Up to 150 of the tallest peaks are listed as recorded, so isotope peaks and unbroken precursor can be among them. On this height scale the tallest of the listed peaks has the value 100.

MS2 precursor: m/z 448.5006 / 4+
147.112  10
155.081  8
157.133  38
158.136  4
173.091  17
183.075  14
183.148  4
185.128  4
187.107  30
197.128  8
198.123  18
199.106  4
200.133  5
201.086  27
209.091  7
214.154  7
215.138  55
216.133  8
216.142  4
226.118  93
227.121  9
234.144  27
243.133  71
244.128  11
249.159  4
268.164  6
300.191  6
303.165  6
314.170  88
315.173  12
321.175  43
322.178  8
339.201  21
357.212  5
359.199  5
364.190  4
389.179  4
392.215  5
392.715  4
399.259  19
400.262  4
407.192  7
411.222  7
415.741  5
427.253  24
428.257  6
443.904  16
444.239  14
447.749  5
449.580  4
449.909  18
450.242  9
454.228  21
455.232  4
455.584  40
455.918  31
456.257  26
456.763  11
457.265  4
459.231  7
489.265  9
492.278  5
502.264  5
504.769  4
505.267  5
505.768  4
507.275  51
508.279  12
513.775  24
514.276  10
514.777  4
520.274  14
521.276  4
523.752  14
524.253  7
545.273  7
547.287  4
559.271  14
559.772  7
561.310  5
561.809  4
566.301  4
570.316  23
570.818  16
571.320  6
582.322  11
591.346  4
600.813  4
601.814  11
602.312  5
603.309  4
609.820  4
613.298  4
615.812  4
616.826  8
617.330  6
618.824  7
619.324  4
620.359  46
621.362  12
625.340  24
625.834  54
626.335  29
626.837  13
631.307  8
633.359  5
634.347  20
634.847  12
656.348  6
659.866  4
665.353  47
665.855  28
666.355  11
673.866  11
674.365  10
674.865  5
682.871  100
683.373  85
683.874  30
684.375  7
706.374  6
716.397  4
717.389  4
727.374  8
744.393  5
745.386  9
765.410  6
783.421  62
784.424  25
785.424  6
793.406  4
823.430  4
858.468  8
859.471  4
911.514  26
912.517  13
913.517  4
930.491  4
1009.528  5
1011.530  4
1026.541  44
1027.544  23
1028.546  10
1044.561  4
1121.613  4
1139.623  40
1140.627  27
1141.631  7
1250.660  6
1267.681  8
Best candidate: IEAIPQIDKYLK[Carboxymethyl]SSK, medium, 75%
Observed mass: 1789.973 Da
Annotation:
- 147.112: y1+
- 157.133: int(AI-CO)
- 158.136: int(AI-CO) isotope
- 173.091: int(EA-CO)
- 183.075: int(EA-H2O)
- 185.128: int(AI)
- 198.123: int(PQ-CO)
- 201.086: int(EA)
- 215.138: a2+
- 216.133: y2-H2O+
- 216.142: a2+ isotope
- 226.118: int(PQ)
- 227.121: int(PQ) isotope
- 234.144: y2+
- 243.133: b2+
- 244.128: int(DK)
- 300.191: int(LK[Carboxymethyl])
- 303.165: y3-H2O+
- 314.170: b3+
- 315.173: b3+ isotope
- 321.175: y3+
- 322.178: y3+ isotope
- 339.201: int(IPQ)
- 357.212: int(IDK)
- 392.215: y6++
- 392.715: y6++ isotope
- 399.259: a4+
- 400.262: a4+ isotope
- 407.192: int(DKY)
- 411.222: int(EAIP)
- 427.253: b4+
- 428.257: b4+ isotope
- 454.228: int(PQID)
- 455.232: int(PQID) isotope
- 455.584: y11+++
- 455.918: y11+++ isotope
- 456.257: y11+++ 2nd isotope
- 489.265: y4-H2O+
- 504.769: y8-H2O++
- 507.275: y4+
- 508.279: y4+ isotope
- 513.775: y8++
- 514.276: y8++ isotope
- 514.777: y8++ 2nd isotope
- 520.274: int(IDKY)
- 521.276: int(IDKY) isotope
- 561.310: y9-H2O++
- 561.809: y9-H2O++ isotope
- 570.316: y9++
- 570.818: y9++ isotope
- 571.320: y9++ 2nd isotope
- 582.322: int(PQIDK)
- 591.346: int(KYLK[Carboxymethyl])
- 620.359: y5+
- 621.362: y5+ isotope
- 625.340: y10-H2O++
- 625.834: y10-NH3++
- 626.335: y10-NH3++ isotope
- 626.837: y10-NH3++ 2nd isotope
- 634.347: y10++
- 634.847: y10++ isotope
- 673.866: y11-H2O++
- 674.365: y11-H2O++ isotope
- 674.865: y11-H2O++ 2nd isotope
- 682.871: y11++
- 683.373: y11++ isotope
- 683.874: y11++ 2nd isotope
- 684.375: y11++ 3rd isotope
- 745.386: int(PQIDKY)
- 765.410: y6-H2O+
- 783.421: y6+
- 784.424: y6+ isotope
- 785.424: y6+ 2nd isotope
- 911.514: y7+
- 912.517: y7+ isotope
- 913.517: y7+ 2nd isotope
- 1026.541: y8+
- 1027.544: y8+ isotope
- 1028.546: y8+ 2nd isotope
- 1121.613: y9-H2O+
- 1139.623: y9+
- 1140.627: y9+ isotope
- 1141.631: y9+ 2nd isotope
- 1250.660: y10-NH3+
- 1267.681: y10+

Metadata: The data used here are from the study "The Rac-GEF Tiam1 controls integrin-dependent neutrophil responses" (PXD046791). Sample species: Mus musculus. GST-Rac1-G15A pull-down on glutathione beads from fMLP-treated neutrophils; short SDS-PAGE, in-gel trypsin digestion, high-pH reversed-phase fractionation into four fractions (Oasis HLB tips); nanoLC-MS/MS on Orbitrap with FAIMS-Pro. The sample: material: neutrophils; treatment: fMLP; bait GST-Rac1-G15A; extract: GST-Rac1-G15A pull-down, high-pH reversed-phase fractions. Proteins were subjected to digestion with trypsin. Acquisition: HCD on Orbitrap Fusion Lumos.